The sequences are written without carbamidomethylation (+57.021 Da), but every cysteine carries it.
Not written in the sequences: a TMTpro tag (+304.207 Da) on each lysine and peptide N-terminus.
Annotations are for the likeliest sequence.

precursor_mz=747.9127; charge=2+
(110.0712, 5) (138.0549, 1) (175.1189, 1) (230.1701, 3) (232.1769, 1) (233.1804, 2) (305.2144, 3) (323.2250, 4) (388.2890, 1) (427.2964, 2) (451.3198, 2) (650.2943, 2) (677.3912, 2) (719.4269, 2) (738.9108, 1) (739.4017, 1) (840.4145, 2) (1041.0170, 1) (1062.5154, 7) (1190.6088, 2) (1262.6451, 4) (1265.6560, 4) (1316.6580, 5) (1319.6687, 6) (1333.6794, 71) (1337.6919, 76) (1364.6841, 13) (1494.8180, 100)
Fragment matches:
ion	m/z
y1	451.3198
b6	840.4145
p-H2O 2+	738.9108
p-NH3 2+	739.4017
p	1494.8180
tag ion	305.2144
Call: GGGVNEFGK with a sodium ion in place of a proton (+21.982 Da); the site is not settled (40%)
Measured neutral mass: 1493.811 Da

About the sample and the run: Taxonomy: Rattus norvegicus. Recorded for this sample: material: hippocampus; time: aged (70 weeks old at start); tmt mix: ethanol gavage and water gavage rats; fraction: 2. Proteins were cut into peptides with trypsin. Measured on Q Exactive HF.